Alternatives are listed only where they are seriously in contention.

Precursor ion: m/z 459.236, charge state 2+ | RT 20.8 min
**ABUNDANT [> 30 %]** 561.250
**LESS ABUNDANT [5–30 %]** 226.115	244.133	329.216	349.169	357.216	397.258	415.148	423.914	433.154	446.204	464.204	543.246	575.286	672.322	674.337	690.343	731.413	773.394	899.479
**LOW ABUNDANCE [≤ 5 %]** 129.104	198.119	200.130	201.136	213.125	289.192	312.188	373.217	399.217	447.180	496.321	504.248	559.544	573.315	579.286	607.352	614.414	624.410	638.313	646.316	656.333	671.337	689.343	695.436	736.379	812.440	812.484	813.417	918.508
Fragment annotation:
y2-H2O: 244.133
y3: 349.169
int. PDSD: 415.148
y4-NH3: 447.180
y4: 464.204
y5-H2O: 543.246
y5: 561.250
b6-H2O: 638.313
b6: 656.333
y6: 674.337
Best candidate: RSLPDSDK - 95%
Chemical formula: C37H64N12O15
Theoretical neutral mass: 916.4614 Da
Share of listed intensity explained: 50%
Backbone bonds with an ion: 5 of 7
Source protein: Caspase recruitment domain-containing protein 11 (Card11, Q8CIS0)
Protein's organism: Mus musculus
Residues the ladder does not order: R1-S2, D7-K8

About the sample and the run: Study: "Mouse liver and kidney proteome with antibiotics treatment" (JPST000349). Organism of origin: Mus musculus. Digestion of the proteins employed trypsin. What were the spectra measured on? TripleTOF 5600.